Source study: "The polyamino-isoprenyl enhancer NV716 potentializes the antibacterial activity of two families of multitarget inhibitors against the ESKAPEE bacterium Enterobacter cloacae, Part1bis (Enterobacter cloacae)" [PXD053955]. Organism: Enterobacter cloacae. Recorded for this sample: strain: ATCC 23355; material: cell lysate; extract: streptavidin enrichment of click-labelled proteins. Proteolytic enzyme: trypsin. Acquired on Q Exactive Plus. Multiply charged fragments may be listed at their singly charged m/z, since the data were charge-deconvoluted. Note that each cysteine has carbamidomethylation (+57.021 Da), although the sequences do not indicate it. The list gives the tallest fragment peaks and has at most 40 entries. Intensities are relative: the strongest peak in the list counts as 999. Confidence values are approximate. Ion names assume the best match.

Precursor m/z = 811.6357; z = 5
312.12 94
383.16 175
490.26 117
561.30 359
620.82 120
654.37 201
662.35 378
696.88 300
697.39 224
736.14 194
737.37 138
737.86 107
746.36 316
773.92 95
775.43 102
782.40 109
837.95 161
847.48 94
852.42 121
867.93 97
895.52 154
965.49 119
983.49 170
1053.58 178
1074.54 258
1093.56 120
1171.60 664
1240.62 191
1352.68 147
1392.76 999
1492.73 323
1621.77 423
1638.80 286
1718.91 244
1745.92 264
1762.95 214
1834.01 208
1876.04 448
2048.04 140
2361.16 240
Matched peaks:
654.37	y6
895.52	y8
1053.58	y10
1392.76	y13
696.88	y13²⁺
1762.95	y16
1876.04	y17
697.39	y19³⁺
746.36	b16²⁺
1638.80	b17
773.92	y14-NH3²⁺
837.95	y15-NH3²⁺
1745.92	y16-NH3
312.12	b3-NH3
383.16	b4-NH3
737.37	b16-H2O²⁺
737.86	b16-NH3²⁺
1621.77	b17-NH3
867.93	b18-NH3²⁺
2048.04	b21-H2O
Likeliest peptide: QEAALGAGAAHSEALNFIVNTILAQK(+43.01)PELSAQLTAIGHR
Confidence in the match: long shot, 35%
Observed mass: 4053.142 Da